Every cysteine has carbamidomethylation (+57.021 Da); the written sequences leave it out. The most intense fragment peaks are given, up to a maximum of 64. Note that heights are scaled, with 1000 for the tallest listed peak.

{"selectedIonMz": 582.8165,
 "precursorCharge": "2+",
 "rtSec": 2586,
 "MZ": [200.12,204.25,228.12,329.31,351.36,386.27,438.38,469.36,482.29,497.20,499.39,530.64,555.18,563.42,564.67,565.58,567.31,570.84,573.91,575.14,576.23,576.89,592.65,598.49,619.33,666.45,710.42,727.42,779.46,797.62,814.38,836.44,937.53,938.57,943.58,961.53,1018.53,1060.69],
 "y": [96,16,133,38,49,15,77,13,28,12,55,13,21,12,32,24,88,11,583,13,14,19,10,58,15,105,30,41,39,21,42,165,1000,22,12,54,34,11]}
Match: NITGLVESFGK, probability 99%
Elemental formula: C52H85N13O17 | Calculated mass: 1163.6186 Da | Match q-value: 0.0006 | Order not shown by the fragments: N1-I2
Matched peaks: 200.12 [a2+]; 204.25 [y2+]; 228.12 [b2+]; 329.31 [b3+]; 351.36 [y3+]; 386.27 [b4+]; 438.38 [y4+]; 482.29 [b5-NH3+]; 499.39 [b5+]; 567.31 [y5+]; 573.91 [precursor-H2O++]; 598.49 [b6+]; 666.45 [y6+]; 710.42 [b7-NH3+]; 727.42 [b7+]; 779.46 [y7+]; 814.38 [b8+]; 836.44 [y8+]; 937.53 [y9+]; 938.57 [y9+ M+1]; 961.53 [b9+]; 1018.53 [b10+]

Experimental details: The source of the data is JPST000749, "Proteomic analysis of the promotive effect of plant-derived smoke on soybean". The sample: organism: Glycine max (soybean). The sample was digested using trypsin. MS/MS acquired on LTQ Orbitrap. Fragments were measured at unit resolution, so match them within 0.5 m/z.